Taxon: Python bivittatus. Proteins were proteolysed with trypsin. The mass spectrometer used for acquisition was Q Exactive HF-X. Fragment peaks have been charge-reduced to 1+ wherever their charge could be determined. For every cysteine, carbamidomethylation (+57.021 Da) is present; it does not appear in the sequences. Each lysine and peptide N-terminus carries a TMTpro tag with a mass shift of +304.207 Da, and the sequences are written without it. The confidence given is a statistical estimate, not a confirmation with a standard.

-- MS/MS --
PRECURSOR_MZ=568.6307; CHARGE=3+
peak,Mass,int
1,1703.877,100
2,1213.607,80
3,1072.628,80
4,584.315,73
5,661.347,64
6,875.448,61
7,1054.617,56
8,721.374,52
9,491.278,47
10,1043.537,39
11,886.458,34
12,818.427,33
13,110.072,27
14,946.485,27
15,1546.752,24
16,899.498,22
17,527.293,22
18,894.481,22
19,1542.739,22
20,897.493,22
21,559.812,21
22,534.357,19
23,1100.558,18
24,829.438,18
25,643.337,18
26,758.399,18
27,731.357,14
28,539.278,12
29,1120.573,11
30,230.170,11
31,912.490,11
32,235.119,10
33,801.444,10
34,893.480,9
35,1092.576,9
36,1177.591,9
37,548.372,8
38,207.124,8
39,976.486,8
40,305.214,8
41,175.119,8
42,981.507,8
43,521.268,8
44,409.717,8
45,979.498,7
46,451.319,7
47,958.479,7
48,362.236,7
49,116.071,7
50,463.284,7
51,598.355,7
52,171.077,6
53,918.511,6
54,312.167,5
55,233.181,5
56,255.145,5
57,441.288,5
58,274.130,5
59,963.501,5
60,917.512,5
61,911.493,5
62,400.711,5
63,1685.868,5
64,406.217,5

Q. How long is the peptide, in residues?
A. A total of 15 residues.

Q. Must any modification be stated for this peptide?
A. Yes; oxidation on P3.

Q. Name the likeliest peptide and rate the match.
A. GEP(ox)GPAGPHGPTGPR - fairly high

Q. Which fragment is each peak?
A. 175.12 = y1 +R, 527.29 = y5, 584.32 = y6 +G, 721.37 = y7 +H, 818.43 = y8 +P, 409.72 = y8^2+, 875.45 = y9 +G, 946.49 = y10 +A, 1043.54 = y11 +P, 1100.56 = y12 +G, 1213.61 = y13 +P(ox), 362.24 = b1 +G, 491.28 = b2 +E, 661.35 = b4 +P(ox)G, 758.40 = b5 +P, 829.44 = b6 +A, 886.46 = b7 +G, 1120.57 = b9 +PH, 1177.59 = b10 +G, 255.15 = y2-NH3, 312.17 = y3-NH3, 400.71 = y8-H2O^2+, 643.34 = b4-H2O, 463.28 = a2, 801.44 = a6, 1092.58 = a9, 1703.88 = precursor, 171.08 = P(ox)G internal, 207.12 = PH-CO internal, 235.12 = PH internal, 110.07 = Imm-H, 305.21 = whole tag

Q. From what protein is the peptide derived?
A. Collagen alpha-1(III) chain (COL3A1, A0A9F2QZ14), residues 782 to 796.

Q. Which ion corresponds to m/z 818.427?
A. At m/z 818.427: y8, corresponding to the last 8 residues (PHGPTGPR), charge 1+.

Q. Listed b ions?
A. b1, b2, b4, b5, b6, b7, b9 and b10.

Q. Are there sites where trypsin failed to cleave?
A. Missed sites: 0.